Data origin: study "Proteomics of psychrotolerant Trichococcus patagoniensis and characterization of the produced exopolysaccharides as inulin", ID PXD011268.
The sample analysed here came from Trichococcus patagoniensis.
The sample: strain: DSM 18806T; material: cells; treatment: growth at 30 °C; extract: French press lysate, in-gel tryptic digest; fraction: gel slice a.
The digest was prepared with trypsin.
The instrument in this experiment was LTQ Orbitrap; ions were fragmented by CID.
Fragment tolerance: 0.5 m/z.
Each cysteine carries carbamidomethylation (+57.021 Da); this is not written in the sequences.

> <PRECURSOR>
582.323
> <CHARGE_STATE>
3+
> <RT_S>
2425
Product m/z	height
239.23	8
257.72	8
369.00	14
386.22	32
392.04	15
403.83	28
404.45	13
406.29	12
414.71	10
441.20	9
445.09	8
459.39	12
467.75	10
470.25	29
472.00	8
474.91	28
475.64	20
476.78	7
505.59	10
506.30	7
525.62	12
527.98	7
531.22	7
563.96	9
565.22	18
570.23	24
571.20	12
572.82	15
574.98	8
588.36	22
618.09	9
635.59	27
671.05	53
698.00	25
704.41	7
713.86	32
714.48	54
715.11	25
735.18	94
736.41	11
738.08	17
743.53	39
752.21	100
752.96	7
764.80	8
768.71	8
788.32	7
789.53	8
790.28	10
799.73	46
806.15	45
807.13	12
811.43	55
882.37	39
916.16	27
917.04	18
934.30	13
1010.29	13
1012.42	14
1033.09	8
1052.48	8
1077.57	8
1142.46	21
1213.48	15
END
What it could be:
#1 LKPTEELQAFLAEQK, very high
Chemical formula: C79H129N19O25; Calculated monoisotopic mass: 1743.9407 Da; Share of listed intensity explained: 48%; From protein: tRNA uridine 5-carboxymethylaminomethyl modification enzyme MnmG (mnmG, A0A2T5IIG2); Protein positions: 488-502
Peaks accounted for: 403.83: y7²⁺ or y3, 406.29: b7²⁺, 467.75: y8²⁺, 470.25: b8²⁺, 474.91: y4, 505.59: b9²⁺, 570.23: b10-H2O²⁺ or y5-H2O, 635.59: b11²⁺, 671.05: b12²⁺, 698.00: b6, 735.18: y6, 752.21: y13²⁺, 788.32: y7-H2O, 799.73: b14²⁺, 806.15: y7, 807.13: y7 M+1, 811.43: b7, 934.30: y8, 1010.29: b9